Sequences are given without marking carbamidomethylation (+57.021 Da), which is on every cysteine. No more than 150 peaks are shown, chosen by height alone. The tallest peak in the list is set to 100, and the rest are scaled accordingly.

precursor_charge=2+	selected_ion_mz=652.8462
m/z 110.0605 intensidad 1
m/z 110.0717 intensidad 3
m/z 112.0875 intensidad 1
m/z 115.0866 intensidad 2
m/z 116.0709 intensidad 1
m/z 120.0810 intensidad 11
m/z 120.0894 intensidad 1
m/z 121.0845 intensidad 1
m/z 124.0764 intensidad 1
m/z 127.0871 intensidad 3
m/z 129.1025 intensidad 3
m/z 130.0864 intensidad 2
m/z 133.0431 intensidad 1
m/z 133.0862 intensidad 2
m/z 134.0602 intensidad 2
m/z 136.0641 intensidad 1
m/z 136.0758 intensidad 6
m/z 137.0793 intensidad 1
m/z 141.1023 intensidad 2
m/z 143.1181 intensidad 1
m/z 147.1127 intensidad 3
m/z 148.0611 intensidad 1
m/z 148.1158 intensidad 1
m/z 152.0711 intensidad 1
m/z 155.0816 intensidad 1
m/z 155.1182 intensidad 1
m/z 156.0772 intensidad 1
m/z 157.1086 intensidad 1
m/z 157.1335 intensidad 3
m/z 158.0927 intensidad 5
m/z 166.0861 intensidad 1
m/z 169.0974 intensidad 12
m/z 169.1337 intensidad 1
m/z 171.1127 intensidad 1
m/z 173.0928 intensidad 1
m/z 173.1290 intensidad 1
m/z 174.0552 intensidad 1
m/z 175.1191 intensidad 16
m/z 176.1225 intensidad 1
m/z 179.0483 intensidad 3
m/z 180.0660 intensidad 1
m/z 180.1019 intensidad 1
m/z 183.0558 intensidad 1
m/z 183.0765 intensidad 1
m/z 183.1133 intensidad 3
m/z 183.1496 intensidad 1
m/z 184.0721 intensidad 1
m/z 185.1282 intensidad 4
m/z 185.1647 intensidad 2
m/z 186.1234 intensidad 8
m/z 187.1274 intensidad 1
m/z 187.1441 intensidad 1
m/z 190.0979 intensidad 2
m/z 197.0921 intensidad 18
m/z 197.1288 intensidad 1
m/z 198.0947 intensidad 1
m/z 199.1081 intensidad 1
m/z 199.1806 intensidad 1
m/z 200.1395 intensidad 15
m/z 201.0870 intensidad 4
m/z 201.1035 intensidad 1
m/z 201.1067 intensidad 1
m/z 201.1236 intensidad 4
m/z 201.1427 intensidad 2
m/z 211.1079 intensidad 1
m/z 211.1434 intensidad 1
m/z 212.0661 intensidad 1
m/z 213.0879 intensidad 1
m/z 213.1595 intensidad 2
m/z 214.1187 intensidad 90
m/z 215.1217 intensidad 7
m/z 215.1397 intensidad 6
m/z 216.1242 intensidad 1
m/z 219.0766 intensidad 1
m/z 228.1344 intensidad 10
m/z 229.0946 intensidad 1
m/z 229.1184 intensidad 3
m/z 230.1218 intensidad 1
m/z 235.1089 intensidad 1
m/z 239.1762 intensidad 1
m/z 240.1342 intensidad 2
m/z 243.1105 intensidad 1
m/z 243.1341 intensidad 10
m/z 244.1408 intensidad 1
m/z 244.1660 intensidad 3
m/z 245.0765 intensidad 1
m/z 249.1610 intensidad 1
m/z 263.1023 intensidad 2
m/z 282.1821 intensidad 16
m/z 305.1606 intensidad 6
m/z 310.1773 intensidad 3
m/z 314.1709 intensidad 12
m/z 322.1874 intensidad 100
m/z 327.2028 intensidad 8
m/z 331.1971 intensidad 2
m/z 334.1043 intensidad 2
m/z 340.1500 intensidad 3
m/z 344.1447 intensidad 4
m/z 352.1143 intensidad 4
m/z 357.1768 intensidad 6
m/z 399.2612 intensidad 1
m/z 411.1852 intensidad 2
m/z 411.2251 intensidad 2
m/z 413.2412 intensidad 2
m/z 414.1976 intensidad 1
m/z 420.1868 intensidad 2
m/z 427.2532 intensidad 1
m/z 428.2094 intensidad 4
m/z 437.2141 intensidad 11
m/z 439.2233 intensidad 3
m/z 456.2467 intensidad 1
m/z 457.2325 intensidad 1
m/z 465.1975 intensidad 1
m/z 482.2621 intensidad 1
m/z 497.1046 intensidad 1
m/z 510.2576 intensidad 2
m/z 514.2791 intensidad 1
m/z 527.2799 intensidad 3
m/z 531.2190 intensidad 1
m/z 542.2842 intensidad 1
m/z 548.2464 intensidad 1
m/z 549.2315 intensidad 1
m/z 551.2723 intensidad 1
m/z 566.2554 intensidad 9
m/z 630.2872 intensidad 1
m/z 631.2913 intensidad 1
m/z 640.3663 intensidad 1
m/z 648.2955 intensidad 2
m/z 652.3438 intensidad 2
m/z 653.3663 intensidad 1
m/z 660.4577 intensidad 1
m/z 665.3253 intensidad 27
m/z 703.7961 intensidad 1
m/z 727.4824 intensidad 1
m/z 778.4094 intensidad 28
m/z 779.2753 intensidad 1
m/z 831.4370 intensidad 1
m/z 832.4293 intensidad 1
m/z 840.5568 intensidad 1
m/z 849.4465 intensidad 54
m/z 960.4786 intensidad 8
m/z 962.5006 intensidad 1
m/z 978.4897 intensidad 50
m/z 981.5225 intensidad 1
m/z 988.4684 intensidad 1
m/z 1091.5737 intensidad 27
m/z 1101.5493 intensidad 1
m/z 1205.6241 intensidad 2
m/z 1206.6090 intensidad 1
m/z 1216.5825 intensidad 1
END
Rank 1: VNIEAIVEDFR
ID confidence: near certain
PTMs: none
Elemental formula: C58H93N15O19
Calculated monoisotopic mass: 1303.6772 Da
Error: +0.5 ppm
Explained intensity: 82%
Residues the ladder does not order: none
Labelled peaks: 112.09 -> R-17 immonium | 120.08 -> F immonium | 121.08 -> F immonium M+1 | 157.11 -> y1-18 | 157.13 -> internal AI-28 | 158.09 -> y1-17 | 173.09 -> internal EA-28 | 175.12 -> y1 | 176.12 -> y1 M+1 | 183.08 -> internal EA-18 | 185.13 -> internal AI | 185.16 -> internal IV-28 | 186.12 -> a2 | 187.13 -> a2 M+1 | 197.09 -> b2-17 | 198.09 -> b2-17 M+1 | 200.14 -> internal NI-28 | 201.09 -> internal EA | 201.12 -> internal VE-28 | 211.11 -> internal VE-18 | 213.16 -> internal IV | 214.12 -> b2 | 215.12 -> b2 M+1 | 215.14 -> internal IE-28 | 216.12 -> b2 M+2 | 228.13 -> internal NI | 229.12 -> internal VE | 230.12 -> internal VE M+1 | 235.11 -> internal DF-28 | 243.13 -> internal IE | 245.08 -> internal ED | 263.10 -> internal DF | 305.16 -> y2-17 | 310.18 -> b3-17 | 314.17 -> internal IEA | 322.19 -> y2 | 327.20 -> b3 | 344.14 -> internal VED | 357.18 -> internal NIE | 413.24 -> internal EAIV | 420.19 -> y3-17 | 427.25 -> internal IEAI | 437.21 -> y3 | 439.22 -> b4-17 | 456.25 -> b4 | 457.23 -> internal IVED | 510.26 -> b5-17 | 527.28 -> b5 | 548.25 -> y4-18 | 549.23 -> y4-17 | 566.26 -> y4 | 640.37 -> b6 | 648.30 -> y5-17 | 665.33 -> y5 | 778.41 -> y6 | 831.44 -> y7-18 | 849.45 -> y7 | 960.48 -> y8-18 | 978.49 -> y8 | 1091.57 -> y9 | 1205.62 -> y10

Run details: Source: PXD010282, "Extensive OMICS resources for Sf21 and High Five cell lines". Species in the dataset: Spodoptera frugiperda and Trichoplusia ni. Sample conditions: strain: Sf21; material: cells; extract: tryptic peptides, high pH reversed-phase prefractionated; method: MaxQuant Andromeda peak list, HCD FTMS. Protease for the digest: trypsin. Charge deconvolution was applied to those fragments whose charge was readable.